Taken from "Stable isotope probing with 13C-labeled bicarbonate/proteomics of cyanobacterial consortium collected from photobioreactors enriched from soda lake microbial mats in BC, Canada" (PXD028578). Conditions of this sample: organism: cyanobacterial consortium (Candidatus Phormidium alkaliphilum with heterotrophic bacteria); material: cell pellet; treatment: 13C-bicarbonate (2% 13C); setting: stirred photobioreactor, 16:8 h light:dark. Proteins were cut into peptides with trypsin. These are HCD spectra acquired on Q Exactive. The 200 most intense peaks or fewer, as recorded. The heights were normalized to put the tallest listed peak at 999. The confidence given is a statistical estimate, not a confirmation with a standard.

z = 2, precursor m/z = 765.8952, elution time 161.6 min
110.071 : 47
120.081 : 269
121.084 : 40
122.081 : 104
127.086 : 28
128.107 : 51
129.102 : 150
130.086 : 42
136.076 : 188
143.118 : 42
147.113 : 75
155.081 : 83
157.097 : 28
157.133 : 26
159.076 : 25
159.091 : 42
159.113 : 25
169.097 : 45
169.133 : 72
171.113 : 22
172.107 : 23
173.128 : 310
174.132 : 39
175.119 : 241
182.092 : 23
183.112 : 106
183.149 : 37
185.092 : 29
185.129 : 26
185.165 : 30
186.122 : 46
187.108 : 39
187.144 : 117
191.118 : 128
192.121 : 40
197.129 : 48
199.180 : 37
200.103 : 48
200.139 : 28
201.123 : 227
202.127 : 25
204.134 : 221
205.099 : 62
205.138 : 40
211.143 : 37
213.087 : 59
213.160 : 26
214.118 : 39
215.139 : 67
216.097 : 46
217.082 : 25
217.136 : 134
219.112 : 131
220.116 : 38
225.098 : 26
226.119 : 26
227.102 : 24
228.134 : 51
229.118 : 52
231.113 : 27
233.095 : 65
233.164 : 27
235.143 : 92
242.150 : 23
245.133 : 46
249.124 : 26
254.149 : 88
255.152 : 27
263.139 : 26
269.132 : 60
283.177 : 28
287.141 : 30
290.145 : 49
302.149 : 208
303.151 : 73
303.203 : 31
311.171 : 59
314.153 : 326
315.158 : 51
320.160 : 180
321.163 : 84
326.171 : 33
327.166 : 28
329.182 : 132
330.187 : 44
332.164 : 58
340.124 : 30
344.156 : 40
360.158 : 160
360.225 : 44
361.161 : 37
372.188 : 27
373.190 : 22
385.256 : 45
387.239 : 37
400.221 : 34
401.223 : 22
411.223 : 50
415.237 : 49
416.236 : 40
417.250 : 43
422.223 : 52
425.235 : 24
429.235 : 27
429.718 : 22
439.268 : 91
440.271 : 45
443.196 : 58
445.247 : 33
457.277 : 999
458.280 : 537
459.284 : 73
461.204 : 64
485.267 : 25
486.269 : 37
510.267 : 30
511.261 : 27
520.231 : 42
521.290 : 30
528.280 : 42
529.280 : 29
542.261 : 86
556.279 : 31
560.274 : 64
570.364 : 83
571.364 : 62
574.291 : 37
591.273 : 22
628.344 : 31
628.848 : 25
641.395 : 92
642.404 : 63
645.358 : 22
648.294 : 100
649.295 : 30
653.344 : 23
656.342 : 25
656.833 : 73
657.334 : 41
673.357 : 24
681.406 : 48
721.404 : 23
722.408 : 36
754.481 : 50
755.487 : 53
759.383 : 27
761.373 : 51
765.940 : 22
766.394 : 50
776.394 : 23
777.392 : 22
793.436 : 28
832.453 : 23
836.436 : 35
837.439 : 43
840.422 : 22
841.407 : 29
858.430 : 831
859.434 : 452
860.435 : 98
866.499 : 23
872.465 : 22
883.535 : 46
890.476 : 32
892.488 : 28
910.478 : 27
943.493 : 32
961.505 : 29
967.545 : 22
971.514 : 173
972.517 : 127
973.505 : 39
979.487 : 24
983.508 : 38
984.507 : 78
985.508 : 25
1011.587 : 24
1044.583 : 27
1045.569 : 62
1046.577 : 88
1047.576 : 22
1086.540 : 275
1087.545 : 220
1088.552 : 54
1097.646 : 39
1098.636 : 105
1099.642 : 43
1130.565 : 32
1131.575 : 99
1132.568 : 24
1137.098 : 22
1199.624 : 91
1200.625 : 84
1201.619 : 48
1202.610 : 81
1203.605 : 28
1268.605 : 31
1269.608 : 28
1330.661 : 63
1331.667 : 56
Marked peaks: none made
Rank 1: no peptide assigned